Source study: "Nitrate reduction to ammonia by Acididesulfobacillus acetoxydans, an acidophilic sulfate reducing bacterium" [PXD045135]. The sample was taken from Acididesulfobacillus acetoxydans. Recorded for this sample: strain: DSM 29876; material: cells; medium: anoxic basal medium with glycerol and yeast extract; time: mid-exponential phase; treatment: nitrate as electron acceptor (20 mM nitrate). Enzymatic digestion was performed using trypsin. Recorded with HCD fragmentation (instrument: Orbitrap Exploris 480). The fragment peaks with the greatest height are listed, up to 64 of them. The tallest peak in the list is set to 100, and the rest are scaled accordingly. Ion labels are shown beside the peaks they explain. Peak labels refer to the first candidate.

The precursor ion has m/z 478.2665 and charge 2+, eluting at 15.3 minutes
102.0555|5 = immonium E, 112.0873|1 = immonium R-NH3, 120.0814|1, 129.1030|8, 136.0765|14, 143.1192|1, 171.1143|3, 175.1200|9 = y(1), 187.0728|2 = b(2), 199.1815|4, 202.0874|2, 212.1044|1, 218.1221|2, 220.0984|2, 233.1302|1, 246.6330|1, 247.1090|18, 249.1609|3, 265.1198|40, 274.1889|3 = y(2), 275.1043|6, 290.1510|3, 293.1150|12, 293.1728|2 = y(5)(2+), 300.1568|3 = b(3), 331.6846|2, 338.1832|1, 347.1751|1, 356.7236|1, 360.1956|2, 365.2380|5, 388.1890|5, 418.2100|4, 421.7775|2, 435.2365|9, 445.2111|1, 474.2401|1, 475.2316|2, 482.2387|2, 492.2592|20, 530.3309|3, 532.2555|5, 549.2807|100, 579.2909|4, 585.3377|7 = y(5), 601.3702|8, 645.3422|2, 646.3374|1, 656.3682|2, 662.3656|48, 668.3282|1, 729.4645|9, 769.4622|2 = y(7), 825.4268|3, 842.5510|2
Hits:
1. GELAPVDVR (90%)
PTMs: none
Molecular formula: C41H70N12O14
Theoretical neutral mass: 954.5134 Da
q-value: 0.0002
Protein match: Bacterial regulatory proteins, tetR family (DEACI_1575, A0A8S0X5G6)
Species: Acididesulfobacillus acetoxydans
Looks chimeric with: EYLGGPYR, 2+, precursor 477.74. Ions: 293.1150: b(2) | 338.1832: y(2) | 435.2365: y(3) | 492.2592: y(4) | 549.2807: y(5) | 662.3656: y(6) | 825.4268: y(7)